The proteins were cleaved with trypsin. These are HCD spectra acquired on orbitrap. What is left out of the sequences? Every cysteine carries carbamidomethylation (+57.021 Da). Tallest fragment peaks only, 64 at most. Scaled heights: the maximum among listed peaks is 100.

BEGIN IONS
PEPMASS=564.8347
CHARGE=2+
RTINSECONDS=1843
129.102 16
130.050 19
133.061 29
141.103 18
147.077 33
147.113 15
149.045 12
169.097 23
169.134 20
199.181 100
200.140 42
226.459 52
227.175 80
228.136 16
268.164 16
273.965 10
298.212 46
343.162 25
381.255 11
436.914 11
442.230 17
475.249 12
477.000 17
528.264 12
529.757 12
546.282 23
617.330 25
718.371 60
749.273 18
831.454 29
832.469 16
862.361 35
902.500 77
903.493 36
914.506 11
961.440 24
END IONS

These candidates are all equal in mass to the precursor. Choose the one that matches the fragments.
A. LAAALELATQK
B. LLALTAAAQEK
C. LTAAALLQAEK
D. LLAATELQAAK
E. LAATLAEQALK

LLALTAAAQEK, option B. b and y ions matched to peaks: 1 for A, 9 for B, 2 for C, 5 for D and 1 for E.

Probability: 0.99
Ions assigned: 147.11 [y1 +K]; 475.25 [y4 +AQE]; 546.28 [y5 +A]; 617.33 [y6 +A]; 718.37 [y7 +T]; 831.45 [y8 +L]; 902.50 [y9 +A]; 227.18 [b2 +LL]; 298.21 [b3 +A]; 129.10 [y1-18]; 199.18 [a2]